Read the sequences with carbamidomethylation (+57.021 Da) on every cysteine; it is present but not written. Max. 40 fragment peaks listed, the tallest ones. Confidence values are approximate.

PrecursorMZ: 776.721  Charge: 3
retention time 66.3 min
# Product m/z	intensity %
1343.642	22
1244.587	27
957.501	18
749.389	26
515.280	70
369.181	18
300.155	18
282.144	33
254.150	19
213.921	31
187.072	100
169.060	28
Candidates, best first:
#1 EGLADGTIDIVATDHAPHPAEAK	90%
Elemental formula: C100H158N28O36 | Calculated monoisotopic mass: 2327.1394 Da | Matched intensity: 78% | Order not shown by the fragments: E1-G2, A4-V11, A12-D14, H15-A16, P17-H18, P19-K23
Peak labels: {"169.06": "b2-H2O", "187.07": "b2", "282.14": "b3-H2O", "300.16": "b3", "515.28": "y5", "749.39": "y7", "957.50": "y9", "1244.59": "y12"}

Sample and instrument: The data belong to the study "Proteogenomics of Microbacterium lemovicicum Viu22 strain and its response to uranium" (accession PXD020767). The sample was sourced from Microbacterium sp. LEw-1055. Recorded for this sample: strain: Viu22. The digest was prepared with trypsin. Mass spectrometer used: Q Exactive HF.